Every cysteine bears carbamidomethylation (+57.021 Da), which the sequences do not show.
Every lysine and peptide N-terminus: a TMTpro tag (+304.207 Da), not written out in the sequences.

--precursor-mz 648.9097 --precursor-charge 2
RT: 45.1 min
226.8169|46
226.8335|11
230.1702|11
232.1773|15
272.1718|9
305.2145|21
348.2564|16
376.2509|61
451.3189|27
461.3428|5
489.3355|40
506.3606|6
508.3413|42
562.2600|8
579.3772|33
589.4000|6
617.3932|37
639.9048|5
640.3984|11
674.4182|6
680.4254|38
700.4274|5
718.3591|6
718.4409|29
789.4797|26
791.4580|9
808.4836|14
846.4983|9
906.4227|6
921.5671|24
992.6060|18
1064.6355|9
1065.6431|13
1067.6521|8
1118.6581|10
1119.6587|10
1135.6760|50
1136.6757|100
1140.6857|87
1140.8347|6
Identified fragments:
| m/z | ion |
|---|---|
| 451.32 | y1 +K |
| 508.34 | y2 +G |
| 579.38 | y3 +A |
| 680.43 | y4 +T |
| 808.48 | y5 +Q |
| 921.57 | y6 +L |
| 376.25 | b1 +A |
| 489.34 | b2 +L |
| 617.39 | b3 +Q |
| 718.44 | b4 +T |
| 789.48 | b5 +A |
| 846.50 | b6 +G |
| 791.46 | y5-17 |
| 700.43 | b4-18 |
| 348.26 | a1 |
| 461.34 | a2 |
| 589.40 | a3 |
| 639.90 | parent-18^2 |
| 640.40 | parent-17^2 |
| 305.21 | tag ion |
Potential peptides:
#1 ALQTAGK	99%
Mods: only the fixed ones; Calculated monoisotopic mass: 1295.8058 Da; Precursor error: -0.8 ppm; Matched intensity: 51%; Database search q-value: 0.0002; Neutral mass: 1295.805 Da

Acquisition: Peptides were generated by digestion with trypsin. Note that the instrument was Orbitrap Fusion Lumos.